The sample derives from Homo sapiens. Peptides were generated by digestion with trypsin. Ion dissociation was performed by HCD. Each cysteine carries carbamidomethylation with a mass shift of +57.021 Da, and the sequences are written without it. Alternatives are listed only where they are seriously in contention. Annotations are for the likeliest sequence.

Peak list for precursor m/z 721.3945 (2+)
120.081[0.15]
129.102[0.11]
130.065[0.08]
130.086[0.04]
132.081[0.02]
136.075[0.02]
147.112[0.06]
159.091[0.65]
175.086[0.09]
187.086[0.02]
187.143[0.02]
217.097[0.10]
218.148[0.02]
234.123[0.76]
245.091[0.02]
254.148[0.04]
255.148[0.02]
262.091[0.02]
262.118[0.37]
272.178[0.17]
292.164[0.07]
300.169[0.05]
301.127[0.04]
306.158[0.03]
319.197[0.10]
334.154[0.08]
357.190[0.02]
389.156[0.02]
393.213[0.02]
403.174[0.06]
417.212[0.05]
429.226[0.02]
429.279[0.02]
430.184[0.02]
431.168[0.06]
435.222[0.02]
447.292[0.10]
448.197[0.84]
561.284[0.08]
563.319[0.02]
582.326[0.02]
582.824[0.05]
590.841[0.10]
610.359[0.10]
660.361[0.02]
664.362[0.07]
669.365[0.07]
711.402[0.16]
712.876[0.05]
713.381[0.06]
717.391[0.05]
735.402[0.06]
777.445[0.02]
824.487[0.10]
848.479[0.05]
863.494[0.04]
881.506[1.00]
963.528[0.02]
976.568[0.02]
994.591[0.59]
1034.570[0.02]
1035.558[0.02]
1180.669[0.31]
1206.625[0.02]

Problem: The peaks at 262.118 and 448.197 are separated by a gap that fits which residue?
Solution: The spacing comes out at 186.079. That corresponds to tryptophan (W), residue mass 186.079.

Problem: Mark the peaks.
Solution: Imm-F at 120.081; y1-18 at 129.102; y1-17 at 130.086; Imm-Y at 136.075; y1 at 147.112; Imm-W at 159.091; y2 at 218.148; a2 at 234.123; b2-17 at 245.091; b2 at 262.118; WI-28 internal at 272.178; YK internal at 292.164; WI internal at 300.169; FW-28 internal at 306.158; y3 at 319.197; FW internal at 334.154; WIG internal at 357.190; TYK internal at 393.213; y4-18 at 429.279; b3-18 at 430.184; b3-17 at 431.168; GLTY internal at 435.222; y4 at 447.292; b3 at 448.197; b4 at 561.284; y10-17^2 at 582.326; y10^2 at 590.841; y5 at 610.359; y6 at 711.402; prec-17^2 at 712.876; b6-18 at 713.381; y7 at 824.487; y8-18 at 863.494; y8 at 881.506; y9 at 994.591; y10 at 1180.669; b10-18 at 1206.625

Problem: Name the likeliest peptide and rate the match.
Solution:
1) NFWIGLTYKTAK (high)

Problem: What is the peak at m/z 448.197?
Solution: The peak at m/z 448.197 comes from b3, that is, the first 3 residues (NFW), charge 1+.